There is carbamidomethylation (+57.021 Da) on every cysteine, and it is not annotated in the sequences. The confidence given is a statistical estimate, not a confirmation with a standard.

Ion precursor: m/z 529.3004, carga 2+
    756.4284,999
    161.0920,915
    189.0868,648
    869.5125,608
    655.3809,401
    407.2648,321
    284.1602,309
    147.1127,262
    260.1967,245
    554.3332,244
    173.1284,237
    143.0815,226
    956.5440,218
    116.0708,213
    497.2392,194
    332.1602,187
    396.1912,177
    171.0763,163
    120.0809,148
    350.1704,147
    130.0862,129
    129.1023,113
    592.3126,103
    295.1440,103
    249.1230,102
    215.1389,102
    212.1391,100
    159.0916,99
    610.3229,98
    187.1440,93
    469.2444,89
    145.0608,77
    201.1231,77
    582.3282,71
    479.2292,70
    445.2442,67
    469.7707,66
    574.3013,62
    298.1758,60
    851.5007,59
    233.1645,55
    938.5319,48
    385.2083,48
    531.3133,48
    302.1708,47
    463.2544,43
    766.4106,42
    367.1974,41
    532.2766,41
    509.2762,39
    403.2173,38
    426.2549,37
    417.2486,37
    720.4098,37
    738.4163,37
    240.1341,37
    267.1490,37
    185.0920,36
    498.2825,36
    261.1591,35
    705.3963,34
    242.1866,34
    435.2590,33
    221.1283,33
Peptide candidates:
  TSLTTFFIK (0.99)
Matched intensity: 82%; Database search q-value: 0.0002; Protein: Vigilin (A0A0F7SKU2); Precursor neutral mass: 1056.586 Da; Order taken from the database: none
Assigned peaks: {"147.11": "y1", "260.20": "y2", "407.26": "y3", "554.33": "y4", "655.38": "y5", "756.43": "y6", "869.51": "y7", "435.26": "y7²⁺", "956.54": "y8", "189.09": "b2", "302.17": "b3", "403.22": "b4", "129.10": "y1-H2O", "130.09": "y1-NH3", "242.19": "y2-H2O", "738.42": "y6-H2O", "851.50": "y7-H2O", "426.25": "y7-H2O²⁺", "938.53": "y8-H2O", "469.77": "y8-H2O²⁺", "171.08": "b2-H2O", "284.16": "b3-H2O", "385.21": "b4-H2O", "161.09": "a2", "173.13": "internal SL-CO", "187.14": "internal LT-CO", "201.12": "internal SL", "215.14": "internal LT", "221.13": "internal TF-CO", "233.16": "internal FI-CO", "249.12": "internal TF", "261.16": "internal FI", "267.15": "internal FF-CO", "295.14": "internal FF", "332.16": "internal TTF-H2O", "350.17": "internal TTF", "396.19": "internal TFF", "463.25": "internal LTTF", "497.24": "internal TTFF", "509.28": "internal TFFI", "120.08": "imm. F"}

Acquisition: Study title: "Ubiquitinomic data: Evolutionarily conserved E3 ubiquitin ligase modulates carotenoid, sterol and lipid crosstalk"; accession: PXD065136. This one is from Phaffia rhodozyma. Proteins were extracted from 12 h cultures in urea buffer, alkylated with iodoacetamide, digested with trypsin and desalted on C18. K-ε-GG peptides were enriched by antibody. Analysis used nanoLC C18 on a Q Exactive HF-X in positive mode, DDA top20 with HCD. Experimental condition: strain: CBS 6938; genotype: wild type; material: cells; time: 12 h culture; extract: K-ε-GG ubiquitin remnant peptide enrichment. Protease for the digest: trypsin. Recorded with HCD fragmentation (instrument: Q Exactive HF-X).